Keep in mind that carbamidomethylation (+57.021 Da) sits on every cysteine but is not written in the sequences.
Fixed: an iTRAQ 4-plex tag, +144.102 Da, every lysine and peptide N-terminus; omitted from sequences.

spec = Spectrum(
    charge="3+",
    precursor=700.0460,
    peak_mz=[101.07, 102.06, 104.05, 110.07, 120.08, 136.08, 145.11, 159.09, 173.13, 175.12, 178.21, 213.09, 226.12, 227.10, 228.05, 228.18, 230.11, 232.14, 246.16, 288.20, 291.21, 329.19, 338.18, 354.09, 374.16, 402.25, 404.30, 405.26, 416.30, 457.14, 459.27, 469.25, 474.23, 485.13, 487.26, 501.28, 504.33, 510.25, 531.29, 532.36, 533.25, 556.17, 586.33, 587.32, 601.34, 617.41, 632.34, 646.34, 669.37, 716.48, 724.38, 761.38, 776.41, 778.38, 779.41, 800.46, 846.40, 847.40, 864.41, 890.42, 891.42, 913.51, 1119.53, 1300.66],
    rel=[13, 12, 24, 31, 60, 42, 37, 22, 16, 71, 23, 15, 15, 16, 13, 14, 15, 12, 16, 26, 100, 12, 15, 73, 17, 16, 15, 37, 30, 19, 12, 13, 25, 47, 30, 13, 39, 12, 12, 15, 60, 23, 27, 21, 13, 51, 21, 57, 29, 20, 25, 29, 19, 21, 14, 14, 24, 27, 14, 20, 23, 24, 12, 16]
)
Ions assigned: 175.12 y1, 145.11 intact tag, 487.26 y5, 669.37 b5-H2O, 586.33 y6, 913.51 y9, 1300.66 b11, 800.46 b6, 101.07 imm Q, 501.28 b3, 469.25 y5-H2O, 329.19 y3, 232.14 y2
Candidate peptides:
1. DQLSVLDNGVDIVVGTPGR, 0.99
Modified residues: only the fixed ones
Chemical formula: C87[13C]3H152N25[15N]O31
Precursor mass error: -1.2 ppm
Share of listed intensity explained: 19%
Bond coverage: 9 of 18
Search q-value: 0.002
Taxon: Mus musculus
Order taken from the database: D1-L3, S4-L6, D7-V10, I12-V13, G15-T16

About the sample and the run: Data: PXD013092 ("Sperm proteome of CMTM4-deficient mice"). Source organism: Mus musculus. Recorded for this sample: material: sperm; itraq mix: Cmtm4 knockout and wild type. The digesting enzyme was trypsin. Mass spectrometer: Q Exactive.